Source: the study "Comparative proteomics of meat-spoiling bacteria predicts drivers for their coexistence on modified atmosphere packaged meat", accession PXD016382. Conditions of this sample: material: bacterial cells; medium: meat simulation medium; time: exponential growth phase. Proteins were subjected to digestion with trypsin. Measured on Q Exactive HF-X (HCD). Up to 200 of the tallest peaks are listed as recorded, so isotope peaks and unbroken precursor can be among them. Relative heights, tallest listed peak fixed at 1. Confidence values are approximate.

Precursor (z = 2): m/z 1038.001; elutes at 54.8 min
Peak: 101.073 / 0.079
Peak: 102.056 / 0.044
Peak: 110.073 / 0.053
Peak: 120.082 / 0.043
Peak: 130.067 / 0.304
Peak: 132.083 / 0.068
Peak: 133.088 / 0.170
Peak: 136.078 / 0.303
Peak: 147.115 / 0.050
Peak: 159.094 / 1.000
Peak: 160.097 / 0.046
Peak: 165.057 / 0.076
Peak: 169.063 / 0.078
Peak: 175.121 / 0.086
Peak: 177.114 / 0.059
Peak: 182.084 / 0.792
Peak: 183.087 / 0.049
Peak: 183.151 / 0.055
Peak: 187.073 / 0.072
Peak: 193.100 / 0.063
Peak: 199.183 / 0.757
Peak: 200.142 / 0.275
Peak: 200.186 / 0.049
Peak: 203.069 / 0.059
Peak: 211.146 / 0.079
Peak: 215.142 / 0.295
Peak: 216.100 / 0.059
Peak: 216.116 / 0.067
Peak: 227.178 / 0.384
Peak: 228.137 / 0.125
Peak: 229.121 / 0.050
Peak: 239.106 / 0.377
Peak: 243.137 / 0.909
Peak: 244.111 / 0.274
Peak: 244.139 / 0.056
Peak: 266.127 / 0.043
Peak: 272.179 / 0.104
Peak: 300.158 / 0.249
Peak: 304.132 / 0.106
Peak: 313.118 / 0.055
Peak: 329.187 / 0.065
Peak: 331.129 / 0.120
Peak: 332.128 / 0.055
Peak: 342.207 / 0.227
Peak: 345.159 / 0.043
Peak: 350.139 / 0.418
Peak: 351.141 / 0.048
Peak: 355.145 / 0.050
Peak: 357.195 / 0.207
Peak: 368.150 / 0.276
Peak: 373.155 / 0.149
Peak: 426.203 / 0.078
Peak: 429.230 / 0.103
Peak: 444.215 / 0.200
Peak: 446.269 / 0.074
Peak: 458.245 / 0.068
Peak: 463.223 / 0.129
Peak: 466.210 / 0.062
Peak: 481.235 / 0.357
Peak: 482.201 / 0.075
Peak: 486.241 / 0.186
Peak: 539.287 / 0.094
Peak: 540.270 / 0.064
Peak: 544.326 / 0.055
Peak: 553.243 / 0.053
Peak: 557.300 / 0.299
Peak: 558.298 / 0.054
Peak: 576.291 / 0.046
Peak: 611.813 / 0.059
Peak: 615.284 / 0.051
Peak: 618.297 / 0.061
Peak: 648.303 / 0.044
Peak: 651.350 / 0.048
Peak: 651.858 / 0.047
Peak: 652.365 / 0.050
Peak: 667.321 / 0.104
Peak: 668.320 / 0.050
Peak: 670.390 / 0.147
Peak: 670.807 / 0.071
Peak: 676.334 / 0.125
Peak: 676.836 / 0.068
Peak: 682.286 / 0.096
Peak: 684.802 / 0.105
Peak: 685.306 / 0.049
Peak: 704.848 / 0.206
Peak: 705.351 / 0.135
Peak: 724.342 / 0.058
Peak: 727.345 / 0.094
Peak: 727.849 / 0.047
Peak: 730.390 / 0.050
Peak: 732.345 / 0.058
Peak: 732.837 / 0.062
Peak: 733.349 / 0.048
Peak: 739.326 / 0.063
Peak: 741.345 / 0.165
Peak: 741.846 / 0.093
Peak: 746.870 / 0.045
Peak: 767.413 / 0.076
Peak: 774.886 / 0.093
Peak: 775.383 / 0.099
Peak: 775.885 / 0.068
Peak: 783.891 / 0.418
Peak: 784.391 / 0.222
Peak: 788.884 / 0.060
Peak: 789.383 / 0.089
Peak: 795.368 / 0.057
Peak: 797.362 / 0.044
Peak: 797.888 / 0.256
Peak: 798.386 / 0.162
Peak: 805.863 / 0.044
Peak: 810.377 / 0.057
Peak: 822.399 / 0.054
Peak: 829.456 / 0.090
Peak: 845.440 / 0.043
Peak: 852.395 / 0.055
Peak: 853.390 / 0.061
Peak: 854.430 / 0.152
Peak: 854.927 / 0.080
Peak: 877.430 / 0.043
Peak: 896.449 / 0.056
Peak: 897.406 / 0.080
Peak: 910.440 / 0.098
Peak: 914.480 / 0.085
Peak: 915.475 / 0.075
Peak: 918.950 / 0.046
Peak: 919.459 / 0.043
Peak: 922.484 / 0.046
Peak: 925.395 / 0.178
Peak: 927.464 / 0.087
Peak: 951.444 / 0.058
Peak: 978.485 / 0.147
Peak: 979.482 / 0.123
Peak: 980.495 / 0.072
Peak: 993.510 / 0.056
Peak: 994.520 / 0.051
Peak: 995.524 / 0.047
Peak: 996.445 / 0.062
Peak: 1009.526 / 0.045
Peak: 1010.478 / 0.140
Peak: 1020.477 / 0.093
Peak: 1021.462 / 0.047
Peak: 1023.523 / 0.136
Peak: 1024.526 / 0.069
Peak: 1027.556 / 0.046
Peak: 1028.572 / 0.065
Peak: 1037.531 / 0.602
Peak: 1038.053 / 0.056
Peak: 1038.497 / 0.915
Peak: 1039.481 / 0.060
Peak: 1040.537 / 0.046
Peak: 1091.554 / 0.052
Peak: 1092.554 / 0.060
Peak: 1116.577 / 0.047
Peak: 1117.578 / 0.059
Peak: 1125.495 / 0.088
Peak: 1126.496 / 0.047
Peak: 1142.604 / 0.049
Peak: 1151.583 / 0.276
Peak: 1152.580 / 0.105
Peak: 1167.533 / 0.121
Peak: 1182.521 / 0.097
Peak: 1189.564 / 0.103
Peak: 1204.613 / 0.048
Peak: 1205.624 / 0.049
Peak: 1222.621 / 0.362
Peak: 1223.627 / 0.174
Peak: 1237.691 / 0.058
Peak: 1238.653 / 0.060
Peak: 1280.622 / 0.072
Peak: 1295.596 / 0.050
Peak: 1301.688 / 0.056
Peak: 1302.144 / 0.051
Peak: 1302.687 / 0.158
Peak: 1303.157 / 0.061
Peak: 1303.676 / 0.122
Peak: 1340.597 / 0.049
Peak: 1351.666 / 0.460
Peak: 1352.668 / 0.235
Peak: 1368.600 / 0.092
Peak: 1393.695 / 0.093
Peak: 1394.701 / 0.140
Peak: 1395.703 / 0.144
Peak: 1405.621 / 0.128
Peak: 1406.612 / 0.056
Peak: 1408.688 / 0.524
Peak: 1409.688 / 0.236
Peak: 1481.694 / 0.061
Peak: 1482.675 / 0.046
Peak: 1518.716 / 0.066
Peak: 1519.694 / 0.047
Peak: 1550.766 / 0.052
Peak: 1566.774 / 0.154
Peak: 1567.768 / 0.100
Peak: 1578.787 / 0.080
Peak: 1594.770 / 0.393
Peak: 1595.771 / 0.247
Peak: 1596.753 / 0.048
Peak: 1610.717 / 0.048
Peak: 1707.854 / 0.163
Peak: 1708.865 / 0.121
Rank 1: IIDSQLSEHQAEGWLEGY
Assignment confidence: 99%
Runners-up: none found
Modifications: none
Molecular formula: C92H135N23O32
Theoretical neutral mass: 2073.9643 Da
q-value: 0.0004
Neutral mass: 2073.987 Da
Peptide ends: one end was not made by the enzyme
Order taken from the database: S4-Q5, S7-H9
Annotation: 101.073 imm(Q), 102.056 imm(E), 110.073 imm(H), 136.078 imm(Y), 159.094 imm(W), 160.097 imm(W) iso1, 169.063 internal-EG-H2O, 182.084 y1, 183.087 y1 iso1, 187.073 internal-EG, 199.183 a2, 200.186 a2 iso1, 203.069 internal-DS, 215.142 internal-LE-CO, 216.100 internal-SQ, 216.116 internal-GW-CO, 227.178 b2, 229.121 internal-ID, 239.106 y2, 243.137 internal-LE, 244.111 internal-GW, 244.139 internal-LE iso1, 266.127 internal-HQ, 300.158 internal-LEG, 313.118 internal-DSQ-H2O, 329.187 internal-SQL, 331.129 internal-DSQ, 342.207 b3, 350.139 y3-H2O, 351.141 y3-H2O iso1, 355.145 internal-EGW-H2O, 357.195 internal-GWL, 368.150 y3, 373.155 internal-EGW, 444.215 internal-IDSQ, 463.223 y4-H2O, 466.210 internal-EHQA, 481.235 y4, 486.241 internal-EGWL, 539.287 b5-H2O, 540.270 b5-NH3, 557.300 b5, 558.298 b5 iso1, 576.291 b10++, 611.813 b11++, 667.321 y5, 668.320 y5 iso1, 670.390 b6, 676.334 b12++, 676.836 b12++ iso1, 704.848 b13++, 705.351 b13++ iso1, 724.342 y6, 788.884 b14-H2O++, 789.383 b14-NH3++, 797.888 b14++, 798.386 b14++ iso1, 853.390 y7, 854.430 b15++, 854.927 b15++ iso1, 910.440 b16-NH3++, 918.950 b16++, 919.459 b16++ iso1, 995.524 a9, 1023.523 b9, 1024.526 b9 iso1, 1151.583 b10, 1152.580 b10 iso1, 1204.613 b11-H2O, 1205.624 b11-H2O iso1, 1222.621 b11, 1223.627 b11 iso1, 1351.666 b12, 1352.668 b12 iso1, 1405.621 y12, 1408.688 b13, 1409.688 b13 iso1, 1518.716 y13, 1566.774 a14, 1567.768 a14 iso1, 1594.770 b14, 1595.771 b14 iso1, 1707.854 b15, 1708.865 b15 iso1